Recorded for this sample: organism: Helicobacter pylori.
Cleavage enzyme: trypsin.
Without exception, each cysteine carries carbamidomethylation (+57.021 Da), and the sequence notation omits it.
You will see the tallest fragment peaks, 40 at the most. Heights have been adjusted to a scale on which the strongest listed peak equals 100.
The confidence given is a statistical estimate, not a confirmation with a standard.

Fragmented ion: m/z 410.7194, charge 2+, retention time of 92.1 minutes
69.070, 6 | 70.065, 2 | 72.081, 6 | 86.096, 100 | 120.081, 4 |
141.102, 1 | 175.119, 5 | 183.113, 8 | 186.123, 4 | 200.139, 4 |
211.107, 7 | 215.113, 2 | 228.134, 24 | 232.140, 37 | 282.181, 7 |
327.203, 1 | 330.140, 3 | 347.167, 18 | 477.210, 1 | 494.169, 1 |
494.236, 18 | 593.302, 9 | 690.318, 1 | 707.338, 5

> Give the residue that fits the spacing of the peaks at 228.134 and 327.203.
The gap comes to 99.069. The residue that fits is valine (V), residue mass 99.068.

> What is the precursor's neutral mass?
With 1.00728 as the proton mass, (m/z − 1.00728) × 2 = 819.424 Da.

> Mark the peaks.
* 175.119 = y1 +R
* 232.140 = y2 +G
* 347.167 = y3 +N(deam)
* 494.236 = y4 +F
* 593.302 = y5 +V
* 228.134 = b2 +IN
* 327.203 = b3 +V
* 215.113 = y2-NH3
* 330.140 = y3-NH3
* 477.210 = y4-NH3
* 690.318 = y6-NH3
* 211.107 = b2-NH3
* 200.139 = a2
* 72.081 = imm(V)
* 86.096 = imm(L/I)
* 120.081 = imm(F)

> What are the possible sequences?
INVFN(deam)GR
Posterior probability: 99%

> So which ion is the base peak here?
The ion imm(L/I) accounts for m/z 86.096: the immonium ion of leucine or isoleucine.

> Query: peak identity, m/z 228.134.
Ion b2 is the peak at m/z 228.134: the first 2 residues (IN), charge 1+.